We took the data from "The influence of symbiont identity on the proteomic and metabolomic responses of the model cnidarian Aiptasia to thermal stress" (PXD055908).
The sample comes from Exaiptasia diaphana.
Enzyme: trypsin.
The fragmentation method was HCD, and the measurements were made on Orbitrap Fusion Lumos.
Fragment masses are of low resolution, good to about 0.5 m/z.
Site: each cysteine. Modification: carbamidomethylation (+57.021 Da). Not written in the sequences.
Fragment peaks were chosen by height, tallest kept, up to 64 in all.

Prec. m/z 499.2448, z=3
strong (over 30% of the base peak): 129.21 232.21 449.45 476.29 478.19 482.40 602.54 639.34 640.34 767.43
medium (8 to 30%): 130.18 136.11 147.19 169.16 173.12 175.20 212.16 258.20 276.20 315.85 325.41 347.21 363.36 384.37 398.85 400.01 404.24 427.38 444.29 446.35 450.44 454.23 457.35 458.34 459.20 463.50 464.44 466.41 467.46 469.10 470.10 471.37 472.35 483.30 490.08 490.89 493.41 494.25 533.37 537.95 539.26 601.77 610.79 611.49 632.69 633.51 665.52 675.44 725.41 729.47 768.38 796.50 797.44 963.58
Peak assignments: 175.20 (y1); 232.21 (y2); 347.21 (y3); 476.29 (y4); 639.34 (y5); 767.43 (y6); 384.37 (y6^2); 963.58 (y8); 482.40 (y8^2); 610.79 (y10^2); 276.20 (b2); 404.24 (b3); 533.37 (b4); 315.85 (b5^2); 729.47 (b6); 459.20 (y4-17); 258.20 (b2-18); 493.41 (precursor-18^3); 136.11 (imm Y); 640.34 (y5 M+1); 768.38 (y6 M+1)
Likeliest peptide: M[+15.9949]KQEPVKYEDGR (99%)
Mods: oxidation on M1; Calculated mass: 1494.7137 Da; Mass error: -0.7 ppm; Species: Exaiptasia diaphana